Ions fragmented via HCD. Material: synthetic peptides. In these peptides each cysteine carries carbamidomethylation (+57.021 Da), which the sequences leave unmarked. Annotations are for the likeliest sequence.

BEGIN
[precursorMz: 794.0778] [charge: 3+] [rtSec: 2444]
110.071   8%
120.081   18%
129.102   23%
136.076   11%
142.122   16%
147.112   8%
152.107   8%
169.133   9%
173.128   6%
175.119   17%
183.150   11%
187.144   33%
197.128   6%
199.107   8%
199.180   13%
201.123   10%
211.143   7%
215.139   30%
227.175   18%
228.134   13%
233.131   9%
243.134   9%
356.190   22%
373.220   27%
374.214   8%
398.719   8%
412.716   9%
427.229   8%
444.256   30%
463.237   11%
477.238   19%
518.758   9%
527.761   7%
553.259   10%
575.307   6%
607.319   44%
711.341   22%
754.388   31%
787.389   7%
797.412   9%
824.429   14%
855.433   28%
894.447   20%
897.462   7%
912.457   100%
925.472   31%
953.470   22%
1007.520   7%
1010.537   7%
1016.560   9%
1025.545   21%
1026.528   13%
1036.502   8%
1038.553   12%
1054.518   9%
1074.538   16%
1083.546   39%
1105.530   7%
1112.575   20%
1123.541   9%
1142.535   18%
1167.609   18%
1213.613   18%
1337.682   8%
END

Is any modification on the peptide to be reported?
Negative.

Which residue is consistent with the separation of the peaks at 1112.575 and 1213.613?
The separation is 101.038, consistent with threonine (T) at residue mass 101.048.

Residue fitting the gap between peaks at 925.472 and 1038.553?
Gap of 113.081 observed, consistent with residue mass 113.084 for leucine or isoleucine (L/I).

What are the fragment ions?
175.119: y1 +R; 373.220: y3 +PT; 444.256: y4 +A; 607.319: y5 +Y; 754.388: y6 +F; 855.433: y7 +T; 912.457: y8 +G; 1025.545: y9 +L; 1112.575: y10 +S; 1213.613: y11 +T; 1083.546: y19²⁺; 215.139: b2 +LT; 797.412: b7; 925.472: b8 +Q; 463.237: b8²⁺; 1038.553: b9 +L; 1167.609: b10 +E; 356.190: y3-NH3; 427.229: y4-NH3; 894.447: y8-H2O; 1007.520: y9-H2O; 1074.538: y19-H2O²⁺; 197.128: b2-H2O; 575.307: b10-H2O²⁺; 1337.682: b12-H2O; 187.144: a2; 173.128: SL-CO internal; 199.107: TP internal; 201.123: SL internal; 243.134: LE internal; 711.341: PEREAQ internal; 120.081: immonium F; 136.076: immonium Y

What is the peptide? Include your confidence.
LTPEREAQLETSLGTFYAPTR
Estimated probability: 99%

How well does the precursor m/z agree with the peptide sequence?
The calculated m/z is 794.0763, so the error is +1.9 ppm.

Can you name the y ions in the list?
y1, y3, y4, y5, y6, y7, y8, y9, y10, y11 and y19.